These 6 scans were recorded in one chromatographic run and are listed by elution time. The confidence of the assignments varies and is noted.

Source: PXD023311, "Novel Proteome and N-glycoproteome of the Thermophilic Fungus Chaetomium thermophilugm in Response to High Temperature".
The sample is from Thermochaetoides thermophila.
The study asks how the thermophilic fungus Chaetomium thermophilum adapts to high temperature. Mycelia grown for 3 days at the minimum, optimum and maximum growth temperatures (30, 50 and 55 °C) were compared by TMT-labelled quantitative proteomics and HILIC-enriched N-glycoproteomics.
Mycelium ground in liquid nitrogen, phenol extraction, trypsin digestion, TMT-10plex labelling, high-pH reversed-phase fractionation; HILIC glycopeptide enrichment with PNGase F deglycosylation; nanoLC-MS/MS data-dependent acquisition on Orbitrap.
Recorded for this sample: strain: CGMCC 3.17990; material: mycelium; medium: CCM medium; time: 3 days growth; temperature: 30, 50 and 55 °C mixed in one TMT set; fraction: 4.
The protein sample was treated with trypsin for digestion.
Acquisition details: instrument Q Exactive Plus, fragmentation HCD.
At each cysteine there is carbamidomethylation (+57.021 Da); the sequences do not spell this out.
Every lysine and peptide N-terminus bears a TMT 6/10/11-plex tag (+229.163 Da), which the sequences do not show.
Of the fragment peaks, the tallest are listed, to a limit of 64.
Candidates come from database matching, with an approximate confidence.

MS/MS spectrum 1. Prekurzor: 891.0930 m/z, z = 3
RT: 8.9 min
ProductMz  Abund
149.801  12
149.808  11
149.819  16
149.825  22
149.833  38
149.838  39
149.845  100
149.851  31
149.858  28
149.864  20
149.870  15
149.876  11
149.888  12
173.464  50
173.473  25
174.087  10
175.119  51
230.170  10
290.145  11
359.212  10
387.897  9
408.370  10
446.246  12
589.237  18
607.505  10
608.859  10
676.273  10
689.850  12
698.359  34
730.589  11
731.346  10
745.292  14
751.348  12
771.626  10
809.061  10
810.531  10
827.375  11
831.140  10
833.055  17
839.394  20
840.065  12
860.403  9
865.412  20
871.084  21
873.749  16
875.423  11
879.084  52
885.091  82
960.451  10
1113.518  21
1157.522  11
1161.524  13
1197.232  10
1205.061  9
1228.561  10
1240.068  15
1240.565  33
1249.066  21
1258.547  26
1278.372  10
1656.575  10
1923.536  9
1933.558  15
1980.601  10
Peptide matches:
  ESSAGGHSSNN[Deamidated]SRPISPSAGDRDR - medium
  ESSAGGHSSN[Deamidated]NSRPISPSAGDRDR - very low
These differ only in where the modification sits.
Source protein: Putative GTP binding protein (CTHT_0001700, G0RZ49) | Protein's organism: Chaetomium thermophilum | Neutral mass: 2670.257 Da
Marked peaks under the best match:
175.119,y1
230.170,intact tag
290.145,y2
359.212,b1
446.246,b2
698.359,y13-H2O^2
751.348,b13^2
865.412,y16^2
885.091,precursor-H2O^3
960.451,y9
1113.518,b21^2
1240.068,b23-H2O^2
1240.565,b23-NH3^2
1249.066,b23^2
1258.547,b11

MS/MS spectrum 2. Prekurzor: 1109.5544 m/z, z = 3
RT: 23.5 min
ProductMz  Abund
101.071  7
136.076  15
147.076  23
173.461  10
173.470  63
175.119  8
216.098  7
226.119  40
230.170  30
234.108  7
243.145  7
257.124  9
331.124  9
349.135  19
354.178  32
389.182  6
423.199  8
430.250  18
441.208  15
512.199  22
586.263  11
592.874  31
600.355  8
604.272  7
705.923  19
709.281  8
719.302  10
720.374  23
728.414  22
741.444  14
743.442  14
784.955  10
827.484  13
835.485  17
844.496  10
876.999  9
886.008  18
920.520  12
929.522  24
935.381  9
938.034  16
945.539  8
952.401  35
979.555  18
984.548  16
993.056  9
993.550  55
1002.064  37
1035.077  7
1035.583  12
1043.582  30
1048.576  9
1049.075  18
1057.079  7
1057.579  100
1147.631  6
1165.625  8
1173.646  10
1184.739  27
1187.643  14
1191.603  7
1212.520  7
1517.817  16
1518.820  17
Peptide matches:
  AELGQVKPEASTTSQQPYPQQSYN[Deamidated]SQ as its M+1 isotope - fairly high
Elemental formula: C138[13C]8H227N35[15N]2O51 | Bonds covered: 18 of 25 | Source protein: MARVEL domain-containing protein (CTHT_0037710, G0S864) | Protein's organism: Chaetomium thermophilum | Neutral mass: 3325.641 Da (M+1 peak)
Marked peaks:
101.071,Imm-Q
136.076,Imm-Y
147.076,y1
216.098,y2-H2O
226.119,int QP
230.170,intact tag
234.108,y2
257.124,int QQ
331.124,y3-H2O
349.135,y3
354.178,int QQP
389.182,int QPY
430.250,b2
441.208,int SQQP
512.199,y4
592.874,b7^2
600.355,b4
604.272,int PQQSY
705.923,b9^2
709.281,y6-H2O
719.302,int PQQSYN[Deamidated]
728.414,b5
741.444,b10^2
784.955,b11^2
827.484,b6
835.485,b12^2
876.999,b13-H2O^2
886.008,b13^2
920.520,b14-H2O^2
929.522,b14^2
935.381,y8-NH3
952.401,y8
984.548,b15-H2O^2
993.550,b15^2
1048.576,b16-H2O^2
1049.075,b16-NH3^2
1057.579,b16^2
1184.739,b7
1187.643,b18^2
1212.520,y10

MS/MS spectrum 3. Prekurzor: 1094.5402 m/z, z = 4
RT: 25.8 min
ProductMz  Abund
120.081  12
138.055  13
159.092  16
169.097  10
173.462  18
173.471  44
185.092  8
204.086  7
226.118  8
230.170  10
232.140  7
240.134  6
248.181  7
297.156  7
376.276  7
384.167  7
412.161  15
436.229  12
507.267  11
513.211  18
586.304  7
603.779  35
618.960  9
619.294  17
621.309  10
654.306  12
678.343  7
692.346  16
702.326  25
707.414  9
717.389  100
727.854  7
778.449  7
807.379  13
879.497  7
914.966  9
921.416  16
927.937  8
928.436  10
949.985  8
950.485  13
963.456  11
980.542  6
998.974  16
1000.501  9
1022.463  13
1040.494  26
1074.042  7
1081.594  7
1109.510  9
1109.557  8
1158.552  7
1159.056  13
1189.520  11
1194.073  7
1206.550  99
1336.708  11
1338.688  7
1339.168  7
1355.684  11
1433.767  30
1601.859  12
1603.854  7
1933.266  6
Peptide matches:
  DGSSGS[Phospho]PAKEGSANAAATFAATTGQPAPPSATTTATETK - medium
  DGSS[Phospho]GSPAKEGSANAAATFAATTGQPAPPSATTTATETK - very low
  DGS[Phospho]SGSPAKEGSANAAATFAATTGQPAPPSATTTATETK - very low
These differ only in where the modification sits.
Source protein: Translocation protein SEC62 (CTHT_0038490, G0S8L3) | Protein's organism: Chaetomium thermophilum | Neutral mass: 4374.132 Da
Marked peaks under the best match:
120.081,Imm-F
230.170,intact tag
297.156,int QPA
376.276,y1
702.326,b6-H3PO4
707.414,y4
717.389,y12^2
727.854,b10^2
778.449,y5
879.497,y6
927.937,b15^2
928.436,b15^2+i
949.985,b17-H3PO4^2
950.485,b17-H3PO4^2+i
963.456,b16^2
980.542,y7
998.974,b17^2
1000.501,b18-H3PO4^2
1040.494,b18-H2O^2
1074.042,b19-H3PO4^2
1081.594,y8
1109.557,b20-H3PO4^2
1158.552,b20^2
1159.056,b20^2+i
1194.073,b21^2
1336.708,y11
1433.767,y12
1601.859,y14

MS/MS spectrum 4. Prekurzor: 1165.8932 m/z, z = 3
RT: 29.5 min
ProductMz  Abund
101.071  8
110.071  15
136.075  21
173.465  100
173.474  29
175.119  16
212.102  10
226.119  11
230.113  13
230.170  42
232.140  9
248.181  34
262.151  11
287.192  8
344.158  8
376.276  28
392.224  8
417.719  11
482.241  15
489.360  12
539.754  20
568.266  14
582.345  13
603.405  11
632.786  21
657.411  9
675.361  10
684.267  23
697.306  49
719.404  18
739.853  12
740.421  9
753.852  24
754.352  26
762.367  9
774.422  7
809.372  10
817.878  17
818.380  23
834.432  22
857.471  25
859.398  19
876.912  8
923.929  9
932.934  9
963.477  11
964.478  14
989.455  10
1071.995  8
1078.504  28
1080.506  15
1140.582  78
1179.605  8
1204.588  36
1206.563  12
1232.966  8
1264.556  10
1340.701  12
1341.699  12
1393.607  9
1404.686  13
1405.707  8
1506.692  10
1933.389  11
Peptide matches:
  GPPTHDEN[Deamidated]GEEIQTQNISIPADM[Oxidation]VGCIIGR as its M+1 isotope - fairly high
Elemental formula: C143[13C]4H237N40[15N]O53S2 | Bonds covered: 18 of 29 | Source protein: K Homology domain-containing protein (CTHT_0025510, G0S5Z9) | Protein's organism: Chaetomium thermophilum | Neutral mass: 3494.658 Da (M+1 peak)
Marked peaks:
101.071,Imm-Q
110.071,Imm-H
175.119,y1
212.102,int QT-H2O
230.113,int QT
230.170,intact tag
232.140,y2
287.192,b1
344.158,int TQN
417.719,b6^2
482.241,b7^2
539.754,b8^2
568.266,b9^2
582.345,b4
632.786,b10^2
675.361,y6
697.306,b11^2
719.404,b5
753.852,b12^2
754.352,b12^2+i
774.422,y7
809.372,b13-NH3^2
817.878,b13^2
818.380,b13^2+i
834.432,b6
857.471,y8-CH4SO
859.398,b14-H2O^2
963.477,b7
964.478,b7+i
989.455,b16^2
1078.504,b8
1080.506,b18-H2O^2
1140.582,y11-CH4SO
1204.588,y11
1264.556,b10
1340.701,y13-CH4SO
1341.699,y13-CH4SO+i
1393.607,b11
1404.686,y13
1506.692,b12

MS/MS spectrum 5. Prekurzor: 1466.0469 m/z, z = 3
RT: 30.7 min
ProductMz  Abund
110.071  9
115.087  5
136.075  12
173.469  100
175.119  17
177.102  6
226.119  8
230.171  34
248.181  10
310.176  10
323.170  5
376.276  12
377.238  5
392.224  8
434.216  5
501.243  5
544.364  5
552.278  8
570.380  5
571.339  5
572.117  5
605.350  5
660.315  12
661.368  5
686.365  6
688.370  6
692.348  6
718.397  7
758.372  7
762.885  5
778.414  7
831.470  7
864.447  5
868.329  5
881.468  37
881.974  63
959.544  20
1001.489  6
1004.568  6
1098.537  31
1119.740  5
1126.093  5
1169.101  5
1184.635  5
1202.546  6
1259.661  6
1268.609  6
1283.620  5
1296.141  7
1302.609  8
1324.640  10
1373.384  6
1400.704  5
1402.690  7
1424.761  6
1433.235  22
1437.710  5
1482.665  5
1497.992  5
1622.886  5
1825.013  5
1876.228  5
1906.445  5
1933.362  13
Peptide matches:
  SGLSSGIQPSSSVQQSAPPQTQPSIN[Deamidated]N[Deamidated]YPEPPPFPEMQR - very low
  SGLSSGIQPSSSVQQSAPPQ[Deamidated]TQPSINN[Deamidated]YPEPPPFPEMQR - very low
  SGLSSGIQPSSSVQQSAPPQTQ[Deamidated]PSINN[Deamidated]YPEPPPFPEMQR - very low
  SGLSSGIQPSSSVQQSAPPQ[Deamidated]TQPSIN[Deamidated]NYPEPPPFPEMQR - very low
These differ only in where the modification sits.
Neutral mass: 4395.119 Da
Marked peaks under the best match:
136.075,Imm-Y
175.119,y1
230.171,intact tag
323.170,int PPQ
434.216,y3
501.243,y8^2
552.278,int PPQTQ
660.315,y5
661.368,b5
718.397,b6
831.470,b7
959.544,b8
1001.489,y8
1098.537,y9
1283.620,y22^2
1324.640,y11

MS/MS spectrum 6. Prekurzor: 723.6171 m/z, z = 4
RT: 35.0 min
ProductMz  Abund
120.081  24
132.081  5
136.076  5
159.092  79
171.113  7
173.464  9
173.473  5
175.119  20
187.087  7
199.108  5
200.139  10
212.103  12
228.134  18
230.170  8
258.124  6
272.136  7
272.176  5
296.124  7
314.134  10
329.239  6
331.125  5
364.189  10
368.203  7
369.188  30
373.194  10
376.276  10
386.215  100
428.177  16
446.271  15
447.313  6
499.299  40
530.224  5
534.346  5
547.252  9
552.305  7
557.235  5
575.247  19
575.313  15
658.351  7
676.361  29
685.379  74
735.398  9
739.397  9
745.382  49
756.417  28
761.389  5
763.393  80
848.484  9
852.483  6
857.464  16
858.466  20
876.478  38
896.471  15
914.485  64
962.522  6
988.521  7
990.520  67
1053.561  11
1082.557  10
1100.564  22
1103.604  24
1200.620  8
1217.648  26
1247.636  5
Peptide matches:
  VN[Deamidated]ETSINLNPTDNFWGTAWIPNR as its M+2 isotope - medium
  VNETSIN[Deamidated]LNPTDNFWGTAWIPNR as its M+2 isotope - very low
Source protein: Uncharacterized protein (CTHT_0003710, G0RZP6) | Protein's organism: Chaetomium thermophilum | Neutral mass: 2890.439 Da (M+2 peak)
Marked peaks under the best match:
120.081,Imm-F
159.092,Imm-W
171.113,int PT-CO
175.119,y1
199.108,int PT
200.139,int IN-CO
212.103,int NP
228.134,int IN
230.170,intact tag
258.124,int AW
272.136,y2-NH3
296.124,int PTD-H2O
314.134,int PTD
329.239,b1
331.125,int TDN
368.203,y3-H2O
369.188,y3-NH3
386.215,y3
428.177,int NPTD
499.299,y4
575.247,int PTDNF
685.379,y5
756.417,y6
761.389,b5
857.464,y7
858.466,y7+i
896.471,y8-H2O
914.485,y8
988.521,b7
1082.557,y9-H2O
1100.564,y9
1247.636,y10